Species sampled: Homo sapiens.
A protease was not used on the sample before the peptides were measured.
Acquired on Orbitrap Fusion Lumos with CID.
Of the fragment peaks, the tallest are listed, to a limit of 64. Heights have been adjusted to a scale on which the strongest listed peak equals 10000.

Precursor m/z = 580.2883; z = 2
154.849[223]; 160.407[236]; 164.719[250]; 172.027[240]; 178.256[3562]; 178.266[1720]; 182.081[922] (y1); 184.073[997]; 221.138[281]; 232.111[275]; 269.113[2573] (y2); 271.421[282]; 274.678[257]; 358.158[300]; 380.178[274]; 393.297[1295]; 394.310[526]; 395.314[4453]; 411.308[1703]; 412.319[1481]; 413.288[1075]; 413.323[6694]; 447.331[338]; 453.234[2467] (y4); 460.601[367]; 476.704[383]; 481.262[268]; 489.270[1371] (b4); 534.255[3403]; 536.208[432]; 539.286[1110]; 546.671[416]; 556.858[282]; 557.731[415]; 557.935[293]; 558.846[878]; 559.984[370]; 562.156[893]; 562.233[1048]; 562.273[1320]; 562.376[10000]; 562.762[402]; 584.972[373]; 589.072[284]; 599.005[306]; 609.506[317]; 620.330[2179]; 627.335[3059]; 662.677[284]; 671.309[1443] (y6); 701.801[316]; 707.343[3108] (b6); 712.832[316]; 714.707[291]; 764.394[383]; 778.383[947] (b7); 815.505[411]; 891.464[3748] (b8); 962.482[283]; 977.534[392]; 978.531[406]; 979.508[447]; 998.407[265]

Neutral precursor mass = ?
1158.562 Da, the result of (m/z minus 1.00728) times 2.

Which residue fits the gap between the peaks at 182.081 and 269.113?
They sit 87.032 apart, and that matches serine (S) (residue mass 87.032).

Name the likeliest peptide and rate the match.
LFDISMAISY (99%)